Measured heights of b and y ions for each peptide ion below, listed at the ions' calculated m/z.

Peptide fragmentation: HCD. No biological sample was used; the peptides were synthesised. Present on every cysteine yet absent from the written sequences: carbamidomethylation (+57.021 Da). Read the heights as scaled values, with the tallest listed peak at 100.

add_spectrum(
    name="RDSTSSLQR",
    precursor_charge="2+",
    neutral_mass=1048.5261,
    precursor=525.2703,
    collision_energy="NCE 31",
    moz=[175.119, 272.135, 303.178, 634.279, 747.363, 778.405, 875.422, 893.432],
    intensity=[100.0, 14.7, 16.6, 19.3, 63.7, 46.4, 81.2, 50.9],
    ion=["y1", "b2", "y2", "b6", "b7", "y7", "b8", "y8"]
)

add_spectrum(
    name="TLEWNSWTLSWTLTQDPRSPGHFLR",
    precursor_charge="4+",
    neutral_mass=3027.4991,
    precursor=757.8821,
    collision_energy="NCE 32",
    moz=[175.119, 215.139, 344.182, 530.261, 533.799, 655.342, 705.865, 731.336, 762.408, 812.931, 813.437, 905.971, 949.487, 1006.029, 1056.553, 1066.590, 1193.109],
    intensity=[7.4, 18.1, 6.1, 3.0, 100.0, 5.6, 19.0, 2.8, 20.8, 36.8, 32.5, 19.4, 27.8, 10.9, 6.0, 7.3, 2.5],
    ion=["y1", "b2", "b3", "b4", "y9(2+)", "y11(2+)", "y12(2+)", "b6", "y13(2+)", "y14(2+)", "y7", "y15(2+)", "y16(2+)", "y17(2+)", "y18(2+)", "y9", "y20(2+)"]
)

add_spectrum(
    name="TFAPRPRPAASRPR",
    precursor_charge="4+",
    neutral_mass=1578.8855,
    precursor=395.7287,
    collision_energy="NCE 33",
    moz=[175.119, 249.123, 272.172, 336.533, 377.720, 413.738, 420.918, 436.914, 444.597, 469.265, 493.620],
    intensity=[36.1, 27.2, 11.6, 12.5, 25.6, 9.9, 44.2, 13.5, 100.0, 13.1, 62.2],
    ion=["y1", "b2", "y2", "y9(3+)", "y7(2+)", "b7(2+)", "y11(3+)", "b12(3+)", "y12(3+)", "b13(3+)", "y13(3+)"]
)

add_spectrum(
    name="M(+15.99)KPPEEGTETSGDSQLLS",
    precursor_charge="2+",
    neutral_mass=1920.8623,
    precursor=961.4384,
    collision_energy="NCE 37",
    moz=[219.134, 276.138, 508.224, 599.286, 688.288, 728.328, 785.350, 886.398, 1015.440, 1116.488, 1203.520, 1375.568],
    intensity=[19.4, 100.0, 9.5, 11.7, 6.3, 17.9, 8.2, 12.1, 30.5, 19.2, 11.4, 9.5],
    ion=["y2", "b2", "b9(2+)", "b5", "b13(2+)", "b6", "b7", "b8", "b9", "b10", "b11", "b13"]
)